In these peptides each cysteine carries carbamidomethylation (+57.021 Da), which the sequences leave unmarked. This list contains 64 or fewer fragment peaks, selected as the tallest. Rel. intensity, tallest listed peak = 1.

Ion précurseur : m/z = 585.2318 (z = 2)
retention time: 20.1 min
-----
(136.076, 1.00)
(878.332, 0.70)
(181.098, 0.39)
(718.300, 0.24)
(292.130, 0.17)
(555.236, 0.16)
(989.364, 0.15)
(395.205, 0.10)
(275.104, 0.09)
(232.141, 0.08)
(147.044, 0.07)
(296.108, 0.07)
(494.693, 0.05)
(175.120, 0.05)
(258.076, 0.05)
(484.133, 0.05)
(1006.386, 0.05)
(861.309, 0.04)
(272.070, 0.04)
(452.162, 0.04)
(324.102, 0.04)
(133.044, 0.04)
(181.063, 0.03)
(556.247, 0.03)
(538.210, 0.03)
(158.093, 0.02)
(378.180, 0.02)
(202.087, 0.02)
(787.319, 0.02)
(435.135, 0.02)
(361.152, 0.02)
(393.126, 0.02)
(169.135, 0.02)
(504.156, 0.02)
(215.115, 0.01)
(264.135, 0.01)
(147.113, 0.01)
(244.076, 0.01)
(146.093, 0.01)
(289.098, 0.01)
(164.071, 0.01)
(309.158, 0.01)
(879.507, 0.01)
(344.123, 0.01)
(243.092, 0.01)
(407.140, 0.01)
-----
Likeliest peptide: YQCYCYGR (almost certain)
Modifications: only the fixed ones
Elemental formula: C50H68N14O15S2
Precursor mass error: +5.2 ppm
Intensity explained: 79%
Backbone bonds with an ion: 7 of 7
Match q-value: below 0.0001
From protein: Fibronectin (Fn1, P11276)
Location: 585-592
Taxon: Mus musculus
Precursor neutral mass: 1168.449 Da
Fragment annotation:
175.120 → y1 +R
232.141 → y2 +G
395.205 → y3 +Y
555.236 → y4 +C
718.300 → y5 +Y
878.332 → y6 +C
1006.386 → y7 +Q
292.130 → b2 +YQ
452.162 → b3 +C
158.093 → y1-NH3
215.115 → y2-NH3
378.180 → y3-NH3
538.210 → y4-NH3
861.309 → y6-NH3
989.364 → y7-NH3
275.104 → b2-NH3
435.135 → b3-NH3
264.135 → a2
289.098 → int QC
296.108 → int CY-CO
324.102 → int CY
484.133 → int CYC
133.044 → imm. C(cam)
136.076 → imm. Y

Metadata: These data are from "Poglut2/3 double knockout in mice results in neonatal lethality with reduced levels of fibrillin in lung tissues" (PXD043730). The sample material stems from Mus musculus. The peptides result from digestion with trypsin. Fragmentation: HCD; instrument: Q Exactive.